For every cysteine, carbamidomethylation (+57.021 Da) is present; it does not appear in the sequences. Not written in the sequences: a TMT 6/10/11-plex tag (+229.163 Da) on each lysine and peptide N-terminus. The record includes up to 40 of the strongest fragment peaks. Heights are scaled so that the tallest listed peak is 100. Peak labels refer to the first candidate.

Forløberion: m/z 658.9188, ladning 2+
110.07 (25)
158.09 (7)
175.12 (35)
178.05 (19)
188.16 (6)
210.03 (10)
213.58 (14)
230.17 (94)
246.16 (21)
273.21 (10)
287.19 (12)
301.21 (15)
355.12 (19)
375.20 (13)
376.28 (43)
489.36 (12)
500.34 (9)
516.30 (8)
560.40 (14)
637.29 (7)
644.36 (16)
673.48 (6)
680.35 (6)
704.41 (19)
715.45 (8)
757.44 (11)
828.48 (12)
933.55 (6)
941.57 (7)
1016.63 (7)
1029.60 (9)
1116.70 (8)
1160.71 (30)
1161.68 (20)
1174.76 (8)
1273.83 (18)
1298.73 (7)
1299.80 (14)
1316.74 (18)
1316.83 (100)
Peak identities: 376.28: y1 | 489.36: y2 | 560.40: y3 | 673.48: y4 | 1016.63: y7 | 301.21: b1 | 516.30: b3 | 644.36: b4 | 757.44: b5 | 828.48: b6 | 941.57: b7 | 273.21: a1 | 1316.83: precursor | 230.17: intact tag
Peptide: ASQQLALK
P(correct): 0.99
Elemental formula: C53[13C]8H107N13[15N]2O16; Theoretical neutral mass: 1315.8229 Da; Error: +0.1 ppm; Backbone bonds with an ion: 6 of 7; Precursor neutral mass: 1315.823 Da

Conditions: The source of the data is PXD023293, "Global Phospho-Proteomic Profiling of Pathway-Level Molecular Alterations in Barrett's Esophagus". Organism(s): Homo sapiens. Pilot study mapping proteome and phosphoproteome changes in Barrett's esophagus lesions versus paired adjacent normal squamous tissue and biopsies from non-Barrett's patients. Two cohorts of ten biopsies each (discovery, deeply fractionated; validation, shallow) were TMT-multiplexed, with phosphopeptide enrichment. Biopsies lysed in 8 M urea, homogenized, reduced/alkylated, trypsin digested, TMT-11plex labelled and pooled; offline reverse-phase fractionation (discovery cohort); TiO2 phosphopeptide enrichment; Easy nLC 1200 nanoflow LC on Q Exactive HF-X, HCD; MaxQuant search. The sample: material: esophageal biopsy; multiplexed: Barrett's esophagus, paired adjacent normal and non-Barrett's control biopsies. The sample was digested using trypsin. The mass spectrometer used for acquisition was Q Exactive HF-X. Charge deconvolution was applied to those fragments whose charge was readable.